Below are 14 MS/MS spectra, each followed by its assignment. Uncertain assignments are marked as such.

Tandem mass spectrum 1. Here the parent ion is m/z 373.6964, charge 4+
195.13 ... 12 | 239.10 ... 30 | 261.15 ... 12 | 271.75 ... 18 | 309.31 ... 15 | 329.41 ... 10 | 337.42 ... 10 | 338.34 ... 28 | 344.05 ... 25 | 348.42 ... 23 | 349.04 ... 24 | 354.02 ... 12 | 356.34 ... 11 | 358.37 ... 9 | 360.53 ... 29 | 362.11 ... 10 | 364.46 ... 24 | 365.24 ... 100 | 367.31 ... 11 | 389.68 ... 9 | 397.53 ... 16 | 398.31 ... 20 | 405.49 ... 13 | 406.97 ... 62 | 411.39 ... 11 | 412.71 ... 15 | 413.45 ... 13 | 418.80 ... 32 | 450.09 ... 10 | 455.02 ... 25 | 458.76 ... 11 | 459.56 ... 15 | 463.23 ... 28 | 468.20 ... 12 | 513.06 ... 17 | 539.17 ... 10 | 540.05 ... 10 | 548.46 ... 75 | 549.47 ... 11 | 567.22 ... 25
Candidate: THSAAVLHYNHGGK (confidence 0.99)
Monoisotopic mass: 1490.7379 Da; Measured neutral mass: 1490.756 Da
Ions assigned:
mz,ion
261.15,y3
398.31,y4
406.97,y7^2+
463.23,y8^2+
513.06,y9^2+
548.46,y10^2+
418.80,y12^3+
239.10,b2
468.20,b5
567.22,b6

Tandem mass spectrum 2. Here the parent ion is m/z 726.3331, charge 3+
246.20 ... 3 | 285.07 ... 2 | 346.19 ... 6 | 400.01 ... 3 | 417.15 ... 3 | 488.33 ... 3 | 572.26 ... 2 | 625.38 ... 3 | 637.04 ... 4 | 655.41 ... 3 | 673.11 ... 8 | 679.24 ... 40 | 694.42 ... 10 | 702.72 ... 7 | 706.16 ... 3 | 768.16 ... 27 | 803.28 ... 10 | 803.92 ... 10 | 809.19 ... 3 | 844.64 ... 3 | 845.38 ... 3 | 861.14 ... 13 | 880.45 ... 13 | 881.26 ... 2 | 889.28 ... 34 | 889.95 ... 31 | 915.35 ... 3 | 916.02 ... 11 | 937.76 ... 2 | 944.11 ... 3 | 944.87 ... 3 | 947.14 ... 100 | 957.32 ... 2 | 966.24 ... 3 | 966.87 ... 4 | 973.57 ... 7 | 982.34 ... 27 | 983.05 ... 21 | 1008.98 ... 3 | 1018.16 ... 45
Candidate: AAAADGDAFDGEFIGGLTHDAR (confidence 0.90)
Monoisotopic mass: 2175.9821 Da; Measured neutral mass: 2175.977 Da
Ions assigned:
mz,ion
246.20,y2
637.04,y12^2+
768.16,y14^2+
803.28,y15^2+
861.14,y16^2+
889.28,y17^2+
947.14,y18^2+
982.34,y19^2+
1018.16,y20^2+
679.24,y20^3+
285.07,b4
572.26,b7
880.45,y17-H2O^2+
973.57,y19-H2O^2+
1008.98,y20-H2O^2+
673.11,y20-H2O^3+
694.42,y13^2+ or y6-H2O

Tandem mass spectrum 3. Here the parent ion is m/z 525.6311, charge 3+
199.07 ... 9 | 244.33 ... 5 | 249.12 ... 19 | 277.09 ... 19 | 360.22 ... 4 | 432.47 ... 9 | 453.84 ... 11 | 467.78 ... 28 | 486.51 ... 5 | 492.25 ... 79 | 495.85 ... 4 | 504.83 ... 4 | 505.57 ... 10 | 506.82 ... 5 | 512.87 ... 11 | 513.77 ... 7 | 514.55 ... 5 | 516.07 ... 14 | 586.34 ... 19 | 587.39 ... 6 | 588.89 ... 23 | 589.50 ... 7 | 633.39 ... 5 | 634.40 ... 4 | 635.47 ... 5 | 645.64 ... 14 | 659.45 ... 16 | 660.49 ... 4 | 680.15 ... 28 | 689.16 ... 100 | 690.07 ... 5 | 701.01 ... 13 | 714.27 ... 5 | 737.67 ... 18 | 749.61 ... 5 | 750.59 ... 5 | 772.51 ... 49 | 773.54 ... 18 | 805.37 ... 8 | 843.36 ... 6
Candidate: TPSLSVYLKPEVNK (confidence 0.99)
Monoisotopic mass: 1573.8716 Da; Measured neutral mass: 1573.871 Da
Ions assigned:
mz,ion
360.22,y3
586.34,y5
714.27,y6
588.89,y10^2+
645.64,y11^2+
689.16,y12^2+
737.67,y13^2+
492.25,y13^3+
199.07,b2
587.39,y5 isotope

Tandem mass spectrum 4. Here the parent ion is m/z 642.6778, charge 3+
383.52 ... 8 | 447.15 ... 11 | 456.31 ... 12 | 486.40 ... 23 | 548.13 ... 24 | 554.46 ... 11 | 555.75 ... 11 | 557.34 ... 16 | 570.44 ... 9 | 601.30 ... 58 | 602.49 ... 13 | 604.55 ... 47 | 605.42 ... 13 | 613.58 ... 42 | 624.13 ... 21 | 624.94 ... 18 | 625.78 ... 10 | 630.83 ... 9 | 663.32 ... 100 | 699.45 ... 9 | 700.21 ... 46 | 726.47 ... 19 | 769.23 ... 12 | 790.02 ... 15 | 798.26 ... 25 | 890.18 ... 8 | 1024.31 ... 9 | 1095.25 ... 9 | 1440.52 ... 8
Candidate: C[+57.0215]PSAVLAVLDSLVDPIEK (confidence 0.90)
Monoisotopic mass: 1925.0180 Da; Measured neutral mass: 1925.012 Da
Ions assigned:
mz,ion
486.40,y4
601.30,y5
700.21,y6
699.45,b7
798.26,b8
456.31,b9^2+
557.34,b11^2+
613.58,b12^2+
663.32,b13^2+
1440.52,b14
769.23,b15^2+
555.75,y10-H2O^2+
447.15,b9-H2O^2+
602.49,y5 isotope

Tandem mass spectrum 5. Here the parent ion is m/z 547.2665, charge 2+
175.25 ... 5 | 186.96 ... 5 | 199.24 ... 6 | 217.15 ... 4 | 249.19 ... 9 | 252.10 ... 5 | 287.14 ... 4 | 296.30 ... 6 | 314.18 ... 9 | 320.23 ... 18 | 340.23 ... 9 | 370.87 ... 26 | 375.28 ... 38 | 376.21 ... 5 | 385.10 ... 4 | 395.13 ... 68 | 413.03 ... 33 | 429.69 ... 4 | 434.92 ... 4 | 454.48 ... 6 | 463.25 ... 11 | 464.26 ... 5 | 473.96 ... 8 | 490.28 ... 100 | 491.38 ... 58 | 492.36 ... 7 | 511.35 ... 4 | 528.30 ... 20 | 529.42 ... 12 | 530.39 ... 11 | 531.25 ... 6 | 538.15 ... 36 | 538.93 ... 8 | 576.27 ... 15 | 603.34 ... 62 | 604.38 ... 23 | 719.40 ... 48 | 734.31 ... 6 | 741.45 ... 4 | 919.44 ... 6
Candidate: [-17.0265]-QIEHIDAER (confidence 0.90)
Monoisotopic mass: 1092.5200 Da; Measured neutral mass: 1092.518 Da
Ions assigned:
mz,ion
175.25,y1
375.28,y3
490.28,y4
603.34,y5
370.87,y6^2+
604.38,b5
719.40,b6
919.44,b8
287.14,y2-NH3
463.25,a4
576.27,a5
538.15,p-H2O^2+
376.21,y3 isotope

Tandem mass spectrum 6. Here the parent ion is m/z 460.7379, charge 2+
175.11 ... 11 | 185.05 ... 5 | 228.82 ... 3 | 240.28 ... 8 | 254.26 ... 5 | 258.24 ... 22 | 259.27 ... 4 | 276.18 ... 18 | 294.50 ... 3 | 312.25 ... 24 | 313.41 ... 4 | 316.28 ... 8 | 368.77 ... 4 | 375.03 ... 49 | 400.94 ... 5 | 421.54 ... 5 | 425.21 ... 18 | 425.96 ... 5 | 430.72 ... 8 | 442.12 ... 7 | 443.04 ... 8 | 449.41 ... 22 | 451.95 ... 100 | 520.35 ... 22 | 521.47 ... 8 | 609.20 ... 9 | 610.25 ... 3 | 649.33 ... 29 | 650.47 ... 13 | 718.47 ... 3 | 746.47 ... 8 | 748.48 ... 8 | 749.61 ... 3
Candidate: ATVEAHHR (confidence 0.99)
Monoisotopic mass: 919.4624 Da; Measured neutral mass: 919.461 Da
Ions assigned:
mz,ion
175.11,y1
312.25,y2
449.41,y3
520.35,y4
649.33,y5
748.48,y6
375.03,y6^2+
425.21,y7^2+
609.20,b6
746.47,b7
254.26,b3-H2O
718.47,a7
451.95,p-H2O^2+
521.47,y4 isotope
610.25,b6 isotope
650.47,y5 isotope
749.61,y6 isotope

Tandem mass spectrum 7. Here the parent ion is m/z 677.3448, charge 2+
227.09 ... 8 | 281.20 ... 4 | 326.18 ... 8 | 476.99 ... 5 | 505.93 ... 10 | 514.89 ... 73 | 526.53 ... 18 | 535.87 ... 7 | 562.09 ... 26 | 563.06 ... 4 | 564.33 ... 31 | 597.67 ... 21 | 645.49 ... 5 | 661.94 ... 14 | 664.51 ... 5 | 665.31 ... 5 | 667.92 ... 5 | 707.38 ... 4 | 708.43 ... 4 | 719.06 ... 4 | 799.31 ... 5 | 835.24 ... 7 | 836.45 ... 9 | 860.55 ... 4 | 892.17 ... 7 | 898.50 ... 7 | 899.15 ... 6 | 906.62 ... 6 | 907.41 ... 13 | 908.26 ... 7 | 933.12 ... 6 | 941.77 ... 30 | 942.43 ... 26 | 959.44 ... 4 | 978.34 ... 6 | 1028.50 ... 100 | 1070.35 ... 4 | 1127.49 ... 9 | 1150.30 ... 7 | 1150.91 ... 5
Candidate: not identified
Measured neutral mass: 1352.675 Da

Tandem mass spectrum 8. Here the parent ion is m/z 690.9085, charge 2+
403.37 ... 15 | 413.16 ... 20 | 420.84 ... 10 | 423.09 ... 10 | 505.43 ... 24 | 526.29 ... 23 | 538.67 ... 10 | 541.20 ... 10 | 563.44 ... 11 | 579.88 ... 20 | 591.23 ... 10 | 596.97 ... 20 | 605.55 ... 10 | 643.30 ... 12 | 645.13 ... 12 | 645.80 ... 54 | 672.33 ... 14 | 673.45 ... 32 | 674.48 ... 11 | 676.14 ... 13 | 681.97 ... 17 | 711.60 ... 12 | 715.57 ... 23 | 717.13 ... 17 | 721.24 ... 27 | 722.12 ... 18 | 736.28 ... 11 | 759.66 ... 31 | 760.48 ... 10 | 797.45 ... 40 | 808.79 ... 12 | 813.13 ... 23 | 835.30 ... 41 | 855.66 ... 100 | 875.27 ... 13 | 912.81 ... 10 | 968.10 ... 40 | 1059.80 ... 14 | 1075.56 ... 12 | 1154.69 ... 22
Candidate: LIGEIPLEIDIR (confidence 0.75) / none of these (confidence 0.25)
Measured neutral mass: 1379.802 Da
Ions assigned:
mz,ion
403.37,y3
855.66,y7
1154.69,y10
413.16,b4
526.29,b5
605.55,b6-H2O
1075.56,b10-H2O
681.97,p-H2O^2+

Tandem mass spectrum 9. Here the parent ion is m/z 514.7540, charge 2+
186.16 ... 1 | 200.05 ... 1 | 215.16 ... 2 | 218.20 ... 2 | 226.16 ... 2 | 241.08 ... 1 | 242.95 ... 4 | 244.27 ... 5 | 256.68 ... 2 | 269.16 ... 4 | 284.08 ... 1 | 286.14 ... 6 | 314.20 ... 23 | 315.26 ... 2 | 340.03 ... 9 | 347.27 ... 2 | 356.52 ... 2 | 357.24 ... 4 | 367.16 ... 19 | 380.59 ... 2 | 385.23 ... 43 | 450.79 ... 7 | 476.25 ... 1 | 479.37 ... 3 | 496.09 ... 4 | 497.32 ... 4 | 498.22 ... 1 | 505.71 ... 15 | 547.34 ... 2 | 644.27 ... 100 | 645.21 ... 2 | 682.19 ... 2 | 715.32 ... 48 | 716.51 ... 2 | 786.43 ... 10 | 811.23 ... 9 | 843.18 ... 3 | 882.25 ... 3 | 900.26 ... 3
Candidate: QQQPAAEEK (confidence 0.90)
Monoisotopic mass: 1027.4934 Da; Measured neutral mass: 1027.493 Da
Ions assigned:
mz,ion
644.27,y6
900.26,y8
450.79,y8^2+
385.23,b3
367.16,b3-H2O
357.24,a3
505.71,p-H2O^2+
645.21,y6 isotope

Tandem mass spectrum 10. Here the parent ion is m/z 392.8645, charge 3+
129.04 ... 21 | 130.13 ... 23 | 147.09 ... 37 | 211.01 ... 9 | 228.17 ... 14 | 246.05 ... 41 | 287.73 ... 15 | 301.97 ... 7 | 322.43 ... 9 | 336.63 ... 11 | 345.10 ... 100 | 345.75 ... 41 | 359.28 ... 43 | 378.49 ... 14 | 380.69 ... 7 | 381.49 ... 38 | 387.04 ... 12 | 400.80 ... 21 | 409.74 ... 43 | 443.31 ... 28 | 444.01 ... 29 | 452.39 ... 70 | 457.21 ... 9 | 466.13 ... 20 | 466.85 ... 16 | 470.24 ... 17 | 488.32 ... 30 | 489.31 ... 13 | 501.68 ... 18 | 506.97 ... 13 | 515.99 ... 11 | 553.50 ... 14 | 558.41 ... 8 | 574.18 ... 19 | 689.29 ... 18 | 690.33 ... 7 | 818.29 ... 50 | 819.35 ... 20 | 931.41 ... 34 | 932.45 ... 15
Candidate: SQMVQDELAR (confidence 0.85) / none of these (confidence 0.15)
Monoisotopic mass: 1175.5605 Da; Measured neutral mass: 1175.572 Da
Ions assigned:
mz,ion
246.05,y2
359.28,y3
488.32,y4
301.97,y5^2+
574.18,b5
287.73,b5^2+
689.29,b6
345.10,b6^2+
818.29,b7
409.74,b7^2+
931.41,b8
466.13,b8^2+
501.68,b9^2+
228.17,y2-H2O
470.24,y4-H2O
400.80,b7-H2O^2+
457.21,b8-H2O^2+
387.04,p-H2O^3+
690.33,b6 isotope
819.35,b7 isotope
932.45,b8 isotope

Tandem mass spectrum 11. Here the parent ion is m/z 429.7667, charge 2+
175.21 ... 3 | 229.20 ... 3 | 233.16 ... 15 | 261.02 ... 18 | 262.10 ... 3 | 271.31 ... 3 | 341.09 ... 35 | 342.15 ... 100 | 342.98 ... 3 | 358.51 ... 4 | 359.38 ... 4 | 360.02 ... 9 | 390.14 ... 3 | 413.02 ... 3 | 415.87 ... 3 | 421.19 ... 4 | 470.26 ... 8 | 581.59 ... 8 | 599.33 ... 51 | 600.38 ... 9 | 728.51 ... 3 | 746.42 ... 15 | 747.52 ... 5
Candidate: no peptide assigned
Measured neutral mass: 857.519 Da

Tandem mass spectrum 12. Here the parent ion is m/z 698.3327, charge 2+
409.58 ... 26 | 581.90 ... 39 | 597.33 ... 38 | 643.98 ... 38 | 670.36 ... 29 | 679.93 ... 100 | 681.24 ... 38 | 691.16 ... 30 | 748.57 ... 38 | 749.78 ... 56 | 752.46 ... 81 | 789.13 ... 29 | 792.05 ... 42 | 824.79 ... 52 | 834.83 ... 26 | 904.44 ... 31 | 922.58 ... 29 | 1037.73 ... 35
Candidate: DGWDGLPFVFDK (confidence 0.85) / none of these (confidence 0.15)
Monoisotopic mass: 1394.6507 Da; Measured neutral mass: 1394.651 Da
Ions assigned:
mz,ion
409.58,y3
752.46,y6
922.58,y8
1037.73,y9

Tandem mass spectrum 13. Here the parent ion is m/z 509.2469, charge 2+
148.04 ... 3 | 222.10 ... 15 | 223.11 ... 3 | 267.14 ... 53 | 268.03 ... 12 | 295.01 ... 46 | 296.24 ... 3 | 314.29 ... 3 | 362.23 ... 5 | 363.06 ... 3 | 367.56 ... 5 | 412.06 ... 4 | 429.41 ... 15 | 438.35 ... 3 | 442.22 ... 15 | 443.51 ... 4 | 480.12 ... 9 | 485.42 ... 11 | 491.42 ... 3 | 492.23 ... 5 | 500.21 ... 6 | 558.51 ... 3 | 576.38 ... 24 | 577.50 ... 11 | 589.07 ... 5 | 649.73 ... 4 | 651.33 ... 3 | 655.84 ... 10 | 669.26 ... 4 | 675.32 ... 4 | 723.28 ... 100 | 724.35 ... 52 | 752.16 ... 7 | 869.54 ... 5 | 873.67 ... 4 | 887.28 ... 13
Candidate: MYFFPGQK (confidence 0.80) / none of these (confidence 0.20)
Measured neutral mass: 1016.479 Da
Ions assigned:
mz,ion
429.41,y4
576.38,y5
723.28,y6
362.23,y6^2+
295.01,b2
442.22,b3
589.07,b4
314.29,y3-H2O
412.06,y4-NH3
869.54,y7-NH3
267.14,a2
500.21,p-H2O^2+
577.50,y5 isotope
724.35,y6 isotope

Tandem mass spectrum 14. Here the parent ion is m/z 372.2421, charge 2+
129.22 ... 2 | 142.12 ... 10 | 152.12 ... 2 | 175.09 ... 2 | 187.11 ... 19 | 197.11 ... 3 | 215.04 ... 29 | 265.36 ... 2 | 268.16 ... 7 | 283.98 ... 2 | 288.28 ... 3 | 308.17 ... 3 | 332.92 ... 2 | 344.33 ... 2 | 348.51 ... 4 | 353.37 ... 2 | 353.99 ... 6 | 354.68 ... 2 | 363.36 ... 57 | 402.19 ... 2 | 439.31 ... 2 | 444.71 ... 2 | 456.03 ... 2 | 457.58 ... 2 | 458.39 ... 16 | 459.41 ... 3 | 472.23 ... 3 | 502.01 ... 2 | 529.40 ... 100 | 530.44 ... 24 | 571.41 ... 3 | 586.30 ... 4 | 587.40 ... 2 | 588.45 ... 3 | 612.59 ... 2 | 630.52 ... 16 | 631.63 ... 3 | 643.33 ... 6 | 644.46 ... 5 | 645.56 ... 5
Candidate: ITAGILR (confidence 0.85) / none of these (confidence 0.15)
Monoisotopic mass: 742.4701 Da; Measured neutral mass: 742.470 Da
Ions assigned:
mz,ion
288.28,y2
458.39,y4
529.40,y5
630.52,y6
215.04,b2
197.11,b2-H2O
268.16,b3-H2O
187.11,a2
363.36,p-H2O^2+
459.41,y4 isotope
530.44,y5 isotope
631.63,y6 isotope

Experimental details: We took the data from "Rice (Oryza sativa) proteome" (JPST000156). This one is from Oryza sativa. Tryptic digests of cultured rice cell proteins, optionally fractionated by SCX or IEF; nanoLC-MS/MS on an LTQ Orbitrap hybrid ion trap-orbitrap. Digestion protease: trypsin. Acquisition instrument: LTQ Orbitrap. MS2 resolution: low (0.5 m/z tolerance).